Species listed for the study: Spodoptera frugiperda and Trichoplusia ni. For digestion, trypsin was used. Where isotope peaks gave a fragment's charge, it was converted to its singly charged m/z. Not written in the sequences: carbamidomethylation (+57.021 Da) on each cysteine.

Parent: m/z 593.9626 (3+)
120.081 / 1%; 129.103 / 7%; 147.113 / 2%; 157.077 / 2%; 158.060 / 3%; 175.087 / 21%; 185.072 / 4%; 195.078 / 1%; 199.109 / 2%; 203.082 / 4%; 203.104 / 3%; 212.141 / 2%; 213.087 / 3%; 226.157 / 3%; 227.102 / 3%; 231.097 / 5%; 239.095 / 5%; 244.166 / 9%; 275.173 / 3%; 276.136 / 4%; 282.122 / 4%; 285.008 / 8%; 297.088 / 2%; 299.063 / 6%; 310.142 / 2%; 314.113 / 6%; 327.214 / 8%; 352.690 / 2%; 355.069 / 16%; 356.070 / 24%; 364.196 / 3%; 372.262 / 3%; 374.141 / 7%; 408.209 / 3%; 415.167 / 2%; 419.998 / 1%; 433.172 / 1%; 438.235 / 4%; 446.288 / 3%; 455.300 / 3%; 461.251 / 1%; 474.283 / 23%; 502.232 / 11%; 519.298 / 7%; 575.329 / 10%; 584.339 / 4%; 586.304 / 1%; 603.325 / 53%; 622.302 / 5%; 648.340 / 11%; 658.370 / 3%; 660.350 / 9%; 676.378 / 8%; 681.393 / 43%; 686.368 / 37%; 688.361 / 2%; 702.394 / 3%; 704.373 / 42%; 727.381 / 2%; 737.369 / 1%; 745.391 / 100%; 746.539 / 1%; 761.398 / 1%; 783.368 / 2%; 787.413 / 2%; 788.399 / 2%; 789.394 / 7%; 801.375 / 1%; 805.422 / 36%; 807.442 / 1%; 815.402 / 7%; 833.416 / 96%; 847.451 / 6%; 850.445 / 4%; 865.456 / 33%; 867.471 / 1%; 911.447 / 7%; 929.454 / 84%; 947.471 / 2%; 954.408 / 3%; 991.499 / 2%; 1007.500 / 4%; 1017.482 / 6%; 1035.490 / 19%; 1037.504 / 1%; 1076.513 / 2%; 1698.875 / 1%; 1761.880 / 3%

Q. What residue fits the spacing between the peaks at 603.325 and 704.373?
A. The peaks are 101.048 apart, matching threonine (T) with residue mass 101.048.

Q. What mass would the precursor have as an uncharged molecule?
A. Mass (neutral) 1778.866 Da, computed as (m/z − 1.00728) × 3.

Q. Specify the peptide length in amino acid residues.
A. Residue count: 14.

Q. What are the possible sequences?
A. RVAFETEW[Oxidation]PEM[Oxidation]KPK 90%

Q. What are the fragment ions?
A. 120.08 = Imm-F, 129.10 = y1-H2O, 147.11 = y1, 199.11 = internal-PE-CO, 203.10 = internal-ET-CO, 213.09 = internal-ET-H2O, 226.16 = y2-H2O, 227.10 = internal-PE, 231.10 = internal-ET, 244.17 = y2, 276.14 = internal-M[Oxidation]K, 327.21 = b3, 352.69 = b6++, 364.20 = y6-H2O++, 372.26 = y3, 374.14 = internal-PEM[Oxidation], 408.21 = b7-H2O++, 433.17 = internal-TEW[Oxidation], 446.29 = a4, 455.30 = y4-CH4SO, 474.28 = b4, 502.23 = internal-PEM[Oxidation]K, 519.30 = y4, 575.33 = a5, 584.34 = y5-CH4SO, 586.30 = b5-NH3, 603.33 = b5, 648.34 = y5, 676.38 = a6, 681.39 = y6-CH4SO, 686.37 = b6-H2O, 704.37 = b6, 727.38 = y6-H2O, 745.39 = y6, 805.42 = a7, 815.40 = b7-H2O, 833.42 = b7, 929.45 = y7-H2O, 947.47 = y7, 1007.50 = a8, 1017.48 = b8-H2O, 1035.49 = b8, 1076.51 = y8

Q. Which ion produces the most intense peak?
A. m/z 745.391 is due to y6, that is, the last 6 residues (PEMKPK), charge 1+.

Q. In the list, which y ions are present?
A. y1, y2, y3, y4, y5, y6, y7 and y8.

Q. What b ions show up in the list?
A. b3, b4, b5, b6, b7 and b8.

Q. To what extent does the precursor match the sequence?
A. From the calculated m/z, 593.9627, an error of -0.1 ppm follows.